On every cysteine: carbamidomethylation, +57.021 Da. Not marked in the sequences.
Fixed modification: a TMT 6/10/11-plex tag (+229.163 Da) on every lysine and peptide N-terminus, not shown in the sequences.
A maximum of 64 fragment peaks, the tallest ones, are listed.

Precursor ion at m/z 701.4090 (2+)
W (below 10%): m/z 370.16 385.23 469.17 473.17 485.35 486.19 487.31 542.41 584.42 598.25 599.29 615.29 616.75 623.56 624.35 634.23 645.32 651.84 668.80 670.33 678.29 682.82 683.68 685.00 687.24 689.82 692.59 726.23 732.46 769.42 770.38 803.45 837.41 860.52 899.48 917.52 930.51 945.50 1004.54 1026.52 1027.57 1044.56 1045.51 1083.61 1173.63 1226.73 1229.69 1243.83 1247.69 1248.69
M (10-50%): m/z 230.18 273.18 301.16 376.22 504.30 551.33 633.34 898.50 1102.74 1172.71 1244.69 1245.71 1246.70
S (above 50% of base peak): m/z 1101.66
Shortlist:
  APSGGAVEQK (prob. 0.99)
Mass error: +0.4 ppm
Backbone bonds with an ion: 9 of 9
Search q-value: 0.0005
Protein match: Chromobox protein homolog 2 (CBX2, Q14781)
Protein's organism: Homo sapiens
Peak assignments:
376.22  y_1
504.30  y_2
633.34  y_3
732.46  y_4
803.45  y_5
860.52  y_6
917.52  y_7
1004.54  y_8
1101.66  y_9
551.33  y_9++
301.16  b_1
485.35  b_3
599.29  b_5
670.33  b_6
769.42  b_7
898.50  b_8
1026.52  b_9
487.31  y_2-NH3
615.29  y_3-H2O
1083.61  y_9-H2O
273.18  a_1
370.16  a_2
692.59  p-H2O++
634.23  y_3 isotope
770.38  b_7 isotope
1027.57  b_9 isotope
1102.74  y_9 isotope

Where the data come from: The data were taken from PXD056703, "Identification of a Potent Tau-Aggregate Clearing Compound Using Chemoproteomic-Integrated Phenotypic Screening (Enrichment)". Source species: Homo sapiens. Recorded for this sample: strain: SH-SY5Y; material: cell lysate; extract: streptavidin enrichment of probe-labelled proteins. The proteins underwent trypsin digestion. Run on Orbitrap Fusion Lumos, fragmented with CID. Fragments were measured at unit resolution, so match them within 0.5 m/z.